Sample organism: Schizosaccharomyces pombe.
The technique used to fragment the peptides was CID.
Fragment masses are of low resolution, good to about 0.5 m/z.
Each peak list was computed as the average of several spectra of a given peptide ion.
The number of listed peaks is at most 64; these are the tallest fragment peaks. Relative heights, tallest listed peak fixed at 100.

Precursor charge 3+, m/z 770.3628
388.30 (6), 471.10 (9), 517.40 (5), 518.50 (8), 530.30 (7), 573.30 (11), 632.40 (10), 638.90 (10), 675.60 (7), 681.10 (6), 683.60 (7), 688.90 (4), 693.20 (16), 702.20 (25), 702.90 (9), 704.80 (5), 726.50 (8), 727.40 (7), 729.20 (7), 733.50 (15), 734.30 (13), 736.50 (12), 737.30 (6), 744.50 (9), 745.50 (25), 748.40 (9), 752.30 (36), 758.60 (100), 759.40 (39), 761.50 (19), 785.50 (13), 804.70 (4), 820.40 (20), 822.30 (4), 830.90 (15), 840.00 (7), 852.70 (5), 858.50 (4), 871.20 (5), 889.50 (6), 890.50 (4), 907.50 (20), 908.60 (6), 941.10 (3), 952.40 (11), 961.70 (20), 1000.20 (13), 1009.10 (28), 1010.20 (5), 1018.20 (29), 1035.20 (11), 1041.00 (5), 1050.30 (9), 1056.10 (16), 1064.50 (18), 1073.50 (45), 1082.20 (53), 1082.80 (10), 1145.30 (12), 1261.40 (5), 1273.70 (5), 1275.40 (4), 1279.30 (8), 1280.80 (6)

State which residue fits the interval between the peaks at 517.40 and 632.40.
Spacing 115.00 -> aspartate (D), residue mass 115.03.

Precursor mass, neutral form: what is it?
2308.067 Da, which is the difference m/z − 1.00728 multiplied by 3.

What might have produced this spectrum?
1. KADGSATINTADEQSSTDELQK, probability 99%

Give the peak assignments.
* 388.30 = y3
* 517.40 = y4
* 518.50 = y9++
* 530.30 = b6
* 573.30 = b12++
* 632.40 = y5
* 702.20 = b14++
* 726.50 = y13++
* 733.50 = y6
* 736.50 = b15-H2O++
* 744.50 = b8
* 745.50 = b15++
* 820.40 = y7
* 858.50 = b9
* 889.50 = y8-H2O
* 907.50 = y8
* 908.60 = y8 M+1
* 952.40 = b19-H2O++
* 961.70 = b19++
* 1009.10 = b20-H2O++
* 1018.20 = b20++
* 1082.20 = b21++